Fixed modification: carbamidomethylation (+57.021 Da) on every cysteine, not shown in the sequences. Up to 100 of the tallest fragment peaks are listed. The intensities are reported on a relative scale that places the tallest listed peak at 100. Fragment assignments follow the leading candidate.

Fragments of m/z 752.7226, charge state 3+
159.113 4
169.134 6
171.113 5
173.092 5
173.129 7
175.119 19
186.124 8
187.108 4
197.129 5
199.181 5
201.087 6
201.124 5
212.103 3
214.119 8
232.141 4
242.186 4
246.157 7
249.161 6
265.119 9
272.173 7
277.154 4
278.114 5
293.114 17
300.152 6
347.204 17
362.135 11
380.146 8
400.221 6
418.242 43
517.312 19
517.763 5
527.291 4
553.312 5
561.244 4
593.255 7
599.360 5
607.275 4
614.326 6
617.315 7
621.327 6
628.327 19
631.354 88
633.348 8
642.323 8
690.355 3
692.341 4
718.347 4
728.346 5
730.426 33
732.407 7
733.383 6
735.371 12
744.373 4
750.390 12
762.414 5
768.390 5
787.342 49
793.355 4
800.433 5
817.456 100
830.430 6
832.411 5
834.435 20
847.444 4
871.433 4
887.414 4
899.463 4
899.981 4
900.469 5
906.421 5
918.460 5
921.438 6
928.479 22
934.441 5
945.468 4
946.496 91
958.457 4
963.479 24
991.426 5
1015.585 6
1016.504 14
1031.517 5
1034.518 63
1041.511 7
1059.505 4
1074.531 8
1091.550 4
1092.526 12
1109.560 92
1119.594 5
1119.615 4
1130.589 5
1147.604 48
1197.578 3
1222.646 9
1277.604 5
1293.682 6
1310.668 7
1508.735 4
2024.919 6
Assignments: 817.456 is y8 | 1109.560 is y10 | 946.496 is y9 | 631.354 is y6 | 1034.518 is b9 | 1147.604 is b10 | 418.242 is y4 | 730.426 is y7 | 963.479 is b8 | 928.479 is y9-H2O | 834.435 is b7 | 517.312 is y5 | 175.119 is y1 | 347.204 is y3 | 293.114 is EY internal | 1016.504 is b9-H2O | 735.371 is b6 | 1092.526 is y10-NH3 | 362.135 is SEY-H2O internal | 265.119 is EY-CO internal | 1222.646 is y11 | 380.146 is SEY internal | 186.124 is NV-CO internal | 214.119 is NV internal | 246.157 is y2 | 1310.668 is b11 | 621.327 is b5 | 1293.682 is y12 | 614.326 is y6-NH3 | 400.221 is y8-H2O++ | 249.161 is IY-CO internal | 201.087 is EA internal | 800.433 is y8-NH3 | 171.113 is VA internal | 517.763 is b9++ | 173.092 is AT internal | 278.114 is YN internal | 1091.550 is y10-H2O | 159.113 is SV-CO internal | 242.186 is b2 | 277.154 is IY internal | 945.468 is b8-H2O | 1508.735 is b13-H2O | 187.108 is SV internal | 1119.615 is a10 | 718.347 is b6-NH3
Interpretation: LKSEYNVEAIYESVNVATAR (prob. 99%)
Modified residues: none
Formula: C99H158N26O34
Precursor error: +1.1 ppm
Cleavages seen: 16 of 19
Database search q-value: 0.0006
From protein: Peptide chain release factor 3 (prfC, A0A427KMM6)
Residues: 453-472
Organism: Enterobacter cloacae
Observed mass: 2255.146 Da
Residues whose order the peaks leave open: L1-K2, S3-Y5

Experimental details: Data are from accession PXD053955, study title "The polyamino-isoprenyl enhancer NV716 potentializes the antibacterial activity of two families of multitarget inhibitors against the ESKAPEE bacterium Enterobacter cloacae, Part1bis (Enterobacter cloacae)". Sample origin: Enterobacter cloacae. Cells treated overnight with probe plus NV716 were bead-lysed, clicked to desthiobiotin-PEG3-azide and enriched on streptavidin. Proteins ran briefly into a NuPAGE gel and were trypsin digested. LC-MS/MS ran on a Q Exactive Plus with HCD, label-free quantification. Sample details: strain: ATCC 23355; material: cell lysate; extract: streptavidin enrichment of click-labelled proteins. Protein cleavage by trypsin. The measurements were made on Q Exactive Plus. Fragments with a clear isotope pattern were recalculated as singly charged ions.